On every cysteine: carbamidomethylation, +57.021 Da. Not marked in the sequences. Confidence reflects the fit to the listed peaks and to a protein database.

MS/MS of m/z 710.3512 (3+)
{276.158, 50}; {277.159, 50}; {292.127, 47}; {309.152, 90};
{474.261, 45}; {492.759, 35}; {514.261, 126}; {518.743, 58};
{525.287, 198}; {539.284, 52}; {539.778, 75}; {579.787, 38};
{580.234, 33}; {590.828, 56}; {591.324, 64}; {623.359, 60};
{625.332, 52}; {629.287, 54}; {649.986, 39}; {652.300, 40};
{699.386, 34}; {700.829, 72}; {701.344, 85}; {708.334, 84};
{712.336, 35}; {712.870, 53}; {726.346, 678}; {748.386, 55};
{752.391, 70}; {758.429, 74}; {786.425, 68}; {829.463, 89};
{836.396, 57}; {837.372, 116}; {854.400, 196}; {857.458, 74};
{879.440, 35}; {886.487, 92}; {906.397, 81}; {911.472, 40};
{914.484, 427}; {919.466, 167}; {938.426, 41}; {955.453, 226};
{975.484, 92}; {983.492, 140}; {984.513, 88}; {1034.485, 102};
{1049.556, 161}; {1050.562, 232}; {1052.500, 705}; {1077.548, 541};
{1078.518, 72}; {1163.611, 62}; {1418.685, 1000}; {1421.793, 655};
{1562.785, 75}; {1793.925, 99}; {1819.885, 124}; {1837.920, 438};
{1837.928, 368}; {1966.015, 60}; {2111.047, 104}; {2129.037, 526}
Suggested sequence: YQGIRPAAGYPTQPDHTEK (0.99)
Elemental formula: C94H141N27O30
Monoisotopic mass: 2128.0338 Da
Explained intensity: 56%
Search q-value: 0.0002
Neutral mass: 2128.032 Da
Order taken from the database: G3-A7, H16-T17, E18-K19
Ion assignments: {"276.158": "y2+", "292.127": "b2+", "514.261": "y4+", "539.284": "b10++", "580.234": "int. PDHTE", "629.287": "y5+", "708.334": "y6-H2O+", "726.346": "y6+", "758.429": "a7+", "786.425": "b7+", "829.463": "a8+", "836.396": "y7-H2O+", "837.372": "y7-NH3+", "854.400": "y7+", "857.458": "b8+", "886.487": "a9+", "914.484": "b9+", "919.466": "y17++", "938.426": "y8-NH3+", "955.453": "y8+", "983.492": "y18++", "1034.485": "y9-H2O+", "1049.556": "a10+", "1052.500": "y9+", "1077.548": "b10+", "1819.885": "y17-H2O+", "1837.920": "y17+", "2129.037": "p+"}

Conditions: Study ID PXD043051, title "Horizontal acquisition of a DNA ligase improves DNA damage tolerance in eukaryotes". The sample derives from Adineta vaga. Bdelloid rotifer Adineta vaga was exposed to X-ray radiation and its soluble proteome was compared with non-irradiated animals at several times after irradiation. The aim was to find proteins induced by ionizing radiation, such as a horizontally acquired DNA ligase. Sample conditions: material: whole animal soluble protein extract. Protease used: trypsin. Instrument used: timsTOF Pro.